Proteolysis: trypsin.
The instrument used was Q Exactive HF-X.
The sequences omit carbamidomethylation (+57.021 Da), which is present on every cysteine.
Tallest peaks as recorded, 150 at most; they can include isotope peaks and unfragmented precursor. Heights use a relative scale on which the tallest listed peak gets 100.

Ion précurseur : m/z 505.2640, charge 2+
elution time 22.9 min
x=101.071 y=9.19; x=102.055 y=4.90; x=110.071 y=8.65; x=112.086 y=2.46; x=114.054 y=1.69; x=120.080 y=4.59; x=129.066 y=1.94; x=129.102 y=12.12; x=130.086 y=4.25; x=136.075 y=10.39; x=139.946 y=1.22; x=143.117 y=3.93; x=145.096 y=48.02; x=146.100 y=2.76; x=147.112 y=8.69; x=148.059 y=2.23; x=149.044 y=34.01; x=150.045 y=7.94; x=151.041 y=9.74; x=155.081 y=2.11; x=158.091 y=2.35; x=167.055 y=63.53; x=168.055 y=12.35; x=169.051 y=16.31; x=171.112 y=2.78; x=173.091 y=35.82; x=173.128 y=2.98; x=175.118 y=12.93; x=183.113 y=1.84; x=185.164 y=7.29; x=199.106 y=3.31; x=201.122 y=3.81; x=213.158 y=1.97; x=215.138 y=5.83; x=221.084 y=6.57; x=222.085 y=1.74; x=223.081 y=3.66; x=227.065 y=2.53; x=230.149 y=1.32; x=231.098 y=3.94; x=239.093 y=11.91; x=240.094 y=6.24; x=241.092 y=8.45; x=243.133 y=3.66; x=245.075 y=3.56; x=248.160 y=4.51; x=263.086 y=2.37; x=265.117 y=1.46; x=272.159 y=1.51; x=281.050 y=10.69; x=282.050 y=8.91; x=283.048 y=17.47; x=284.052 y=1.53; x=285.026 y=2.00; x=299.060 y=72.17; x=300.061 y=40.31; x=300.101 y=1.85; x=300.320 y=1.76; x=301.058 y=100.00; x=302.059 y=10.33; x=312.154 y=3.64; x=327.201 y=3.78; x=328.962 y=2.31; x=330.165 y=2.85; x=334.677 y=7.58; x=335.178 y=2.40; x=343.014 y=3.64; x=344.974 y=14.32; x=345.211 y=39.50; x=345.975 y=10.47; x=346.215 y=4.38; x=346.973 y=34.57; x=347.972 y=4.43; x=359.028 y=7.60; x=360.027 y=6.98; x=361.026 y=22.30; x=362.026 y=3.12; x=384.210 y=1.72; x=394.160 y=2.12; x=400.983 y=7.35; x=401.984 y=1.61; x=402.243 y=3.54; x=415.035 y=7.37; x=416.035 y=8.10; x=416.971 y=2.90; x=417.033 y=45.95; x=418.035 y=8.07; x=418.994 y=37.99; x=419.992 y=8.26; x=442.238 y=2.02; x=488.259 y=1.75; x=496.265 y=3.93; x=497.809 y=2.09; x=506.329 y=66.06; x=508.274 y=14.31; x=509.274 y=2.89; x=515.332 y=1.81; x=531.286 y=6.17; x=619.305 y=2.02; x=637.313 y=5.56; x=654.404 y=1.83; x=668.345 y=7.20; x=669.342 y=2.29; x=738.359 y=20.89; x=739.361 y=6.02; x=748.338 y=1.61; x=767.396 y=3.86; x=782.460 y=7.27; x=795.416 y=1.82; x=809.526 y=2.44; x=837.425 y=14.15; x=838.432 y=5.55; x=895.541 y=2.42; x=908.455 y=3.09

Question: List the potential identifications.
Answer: TAVTEYPTK
Confidence: firm

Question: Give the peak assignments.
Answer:
102.06  immonium E
129.10  y1-H2O
130.09  y1-NH3
136.08  immonium Y
145.10  a2
146.10  a2 iso1
147.11  y1
155.08  b2-H2O
173.09  b2
230.15  y2-H2O
248.16  y2
272.16  b3
312.15  int. VTE-H2O
327.20  y3-H2O
330.17  int. VTE
345.21  y3
346.22  y3 iso1
394.16  int. TEY
508.27  y4
509.27  y4 iso1
619.31  y5-H2O
637.31  y5
738.36  y6
739.36  y6 iso1
837.43  y7
838.43  y7 iso1
908.46  y8

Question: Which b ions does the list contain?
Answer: b2 and b3.